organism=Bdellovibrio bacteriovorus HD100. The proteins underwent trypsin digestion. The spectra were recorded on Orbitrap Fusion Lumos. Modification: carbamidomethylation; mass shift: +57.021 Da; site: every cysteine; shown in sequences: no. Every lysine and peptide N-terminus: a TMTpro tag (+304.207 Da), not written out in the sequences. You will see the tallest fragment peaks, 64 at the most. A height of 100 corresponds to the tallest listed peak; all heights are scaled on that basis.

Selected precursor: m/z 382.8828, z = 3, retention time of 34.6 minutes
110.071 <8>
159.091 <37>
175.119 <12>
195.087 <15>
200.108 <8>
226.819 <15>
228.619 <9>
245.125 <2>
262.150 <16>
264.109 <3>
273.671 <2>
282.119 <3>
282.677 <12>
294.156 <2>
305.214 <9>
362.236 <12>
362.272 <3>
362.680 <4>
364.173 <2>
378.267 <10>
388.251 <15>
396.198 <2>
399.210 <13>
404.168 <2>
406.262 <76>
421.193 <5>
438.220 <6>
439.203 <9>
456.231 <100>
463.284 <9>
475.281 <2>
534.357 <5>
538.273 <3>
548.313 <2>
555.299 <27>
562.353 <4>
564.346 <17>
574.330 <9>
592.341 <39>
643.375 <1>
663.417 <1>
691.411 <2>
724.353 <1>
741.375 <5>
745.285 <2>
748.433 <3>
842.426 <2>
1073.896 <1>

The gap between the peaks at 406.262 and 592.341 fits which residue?
Observed difference: 186.079. Matching residue: tryptophan (W). Residue mass: 186.079.

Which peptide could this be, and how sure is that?
1) TWVGHSR: 0.99

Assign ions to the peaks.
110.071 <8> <immonium H>
159.091 <37> <immonium W>
175.119 <12> <y1>
195.087 <15> <int(GH)>
200.108 <8> <y3^2>
226.819 <15> <?>
228.619 <9> <y4^2>
245.125 <2> <y2-NH3>
262.150 <16> <y2>
264.109 <3> <int(GHS-H2O)>
273.671 <2> <?>
282.119 <3> <int(GHS)>
282.677 <12> <?>
294.156 <2> <int(VGH)>
305.214 <9> <intact tag>
362.236 <12> <?>
362.272 <3> <?>
362.680 <4> <y6-NH3^2>
364.173 <2> <?>
378.267 <10> <a1>
388.251 <15> <?>
396.198 <2> <?>
399.210 <13> <y3>
404.168 <2> <?>
406.262 <76> <b1>
421.193 <5> <?>
438.220 <6> <y4-H2O>
439.203 <9> <y4-NH3>
456.231 <100> <y4>
463.284 <9> <?>
475.281 <2> <?>
534.357 <5> <?>
538.273 <3> <y5-NH3>
548.313 <2> <?>
555.299 <27> <y5>
562.353 <4> <?>
564.346 <17> <a2>
574.330 <9> <b2-H2O>
592.341 <39> <b2>
643.375 <1> <?>
663.417 <1> <a3>
691.411 <2> <b3>
724.353 <1> <y6-NH3>
741.375 <5> <y6>
745.285 <2> <?>
748.433 <3> <b4>
842.426 <2> <?>
1073.896 <1> <?>

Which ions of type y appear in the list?
y1, y2, y3, y4, y5 and y6.